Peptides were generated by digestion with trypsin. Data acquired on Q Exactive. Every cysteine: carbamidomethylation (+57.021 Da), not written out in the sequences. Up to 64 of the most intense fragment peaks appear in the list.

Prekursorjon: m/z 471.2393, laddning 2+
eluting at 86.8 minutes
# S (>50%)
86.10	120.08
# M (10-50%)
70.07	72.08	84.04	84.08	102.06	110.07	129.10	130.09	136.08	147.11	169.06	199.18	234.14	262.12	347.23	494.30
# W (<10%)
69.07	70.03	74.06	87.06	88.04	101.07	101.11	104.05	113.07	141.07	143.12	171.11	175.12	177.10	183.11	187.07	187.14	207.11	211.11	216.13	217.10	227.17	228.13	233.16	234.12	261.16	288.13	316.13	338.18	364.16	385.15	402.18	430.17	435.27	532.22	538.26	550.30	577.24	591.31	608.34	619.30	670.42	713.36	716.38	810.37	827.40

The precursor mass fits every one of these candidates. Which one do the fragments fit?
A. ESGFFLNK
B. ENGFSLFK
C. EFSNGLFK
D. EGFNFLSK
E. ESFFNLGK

Answer: D

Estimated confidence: 99%
Ions assigned: {"imm(E-18)": 84.04, "imm(K-17)": 84.08, "imm(L/I)": 86.10, "imm(N)": 87.06, "imm(K)": 101.11, "a1": 102.06, "imm(F)": 120.08, "y1-18": 129.10, "y1-17": 130.09, "y1": 147.11, "b2-18": 169.06, "b2": 187.07, "y2-18": 216.13, "int(FL-28)": 233.16, "int(FN-28)": 234.12, "y2": 234.14, "int(FL)": 261.16, "int(FN)": 262.12, "b3-18": 316.13, "y3": 347.23, "b4-18": 430.17, "y4": 494.30, "b5-18": 577.24, "y5-17": 591.31, "y5": 608.34}